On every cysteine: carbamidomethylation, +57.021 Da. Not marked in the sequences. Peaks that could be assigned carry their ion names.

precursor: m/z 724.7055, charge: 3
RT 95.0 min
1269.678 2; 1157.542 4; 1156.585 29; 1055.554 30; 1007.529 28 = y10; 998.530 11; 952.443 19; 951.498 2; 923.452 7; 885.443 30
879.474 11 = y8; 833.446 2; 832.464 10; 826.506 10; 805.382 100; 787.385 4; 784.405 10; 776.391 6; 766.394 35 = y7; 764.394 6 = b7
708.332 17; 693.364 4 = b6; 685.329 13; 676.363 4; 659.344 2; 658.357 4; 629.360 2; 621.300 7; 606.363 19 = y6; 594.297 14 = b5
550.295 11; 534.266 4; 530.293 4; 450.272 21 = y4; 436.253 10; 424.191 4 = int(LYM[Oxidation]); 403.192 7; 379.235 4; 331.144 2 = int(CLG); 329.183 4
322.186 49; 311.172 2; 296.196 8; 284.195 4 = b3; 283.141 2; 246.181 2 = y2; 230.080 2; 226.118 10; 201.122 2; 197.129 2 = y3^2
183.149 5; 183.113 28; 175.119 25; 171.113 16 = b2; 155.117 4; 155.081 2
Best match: AVLYM[Oxidation]VAQCLGAICGVGFVK (99%)
PTMs: oxidation on M5 | Chemical formula: C97H158N24O26S3 | Calculated monoisotopic mass: 2171.0941 Da | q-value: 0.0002 | Measured neutral mass: 2171.095 Da

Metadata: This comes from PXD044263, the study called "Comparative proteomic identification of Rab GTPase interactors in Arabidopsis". The sample is from Arabidopsis thaliana. The enzyme used for digestion was trypsin. Measurements were performed with Q Exactive as the instrument.